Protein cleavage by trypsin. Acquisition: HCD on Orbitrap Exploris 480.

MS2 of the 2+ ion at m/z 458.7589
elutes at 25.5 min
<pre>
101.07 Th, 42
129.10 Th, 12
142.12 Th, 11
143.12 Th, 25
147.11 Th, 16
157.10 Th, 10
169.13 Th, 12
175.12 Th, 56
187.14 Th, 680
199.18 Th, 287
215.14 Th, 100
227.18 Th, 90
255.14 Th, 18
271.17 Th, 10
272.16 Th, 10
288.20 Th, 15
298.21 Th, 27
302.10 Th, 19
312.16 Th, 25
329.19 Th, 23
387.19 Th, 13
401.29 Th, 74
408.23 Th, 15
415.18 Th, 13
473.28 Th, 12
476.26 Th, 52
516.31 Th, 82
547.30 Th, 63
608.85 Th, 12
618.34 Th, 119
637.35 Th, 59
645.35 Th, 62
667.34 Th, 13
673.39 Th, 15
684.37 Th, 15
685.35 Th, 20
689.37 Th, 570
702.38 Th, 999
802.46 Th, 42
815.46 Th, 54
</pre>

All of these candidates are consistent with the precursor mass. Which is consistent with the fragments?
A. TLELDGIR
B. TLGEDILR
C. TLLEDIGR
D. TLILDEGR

Answer: B

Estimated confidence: 99%
Ion assignments: y(1) = 175.12, a(2) = 187.14, b(2) = 215.14, y(2)-NH3 = 271.17, b(3) = 272.16, y(2) = 288.20, internal GED = 302.10, y(3) = 401.29, y(7)^2+ = 408.23, internal LGED = 415.18, y(4) = 516.31, y(5) = 645.35, y(6)-H2O = 684.37, y(6)-NH3 = 685.35, y(6) = 702.38, y(7) = 815.46
Probable co-eluting peptide: LIAAAFGPR/2 at m/z 458.27, with b(2) = 227.18, b(3) = 298.21, y(3) = 329.19, y(4) = 476.26, y(5) = 547.30, y(6) = 618.34, y(7) = 689.37, y(8) = 802.46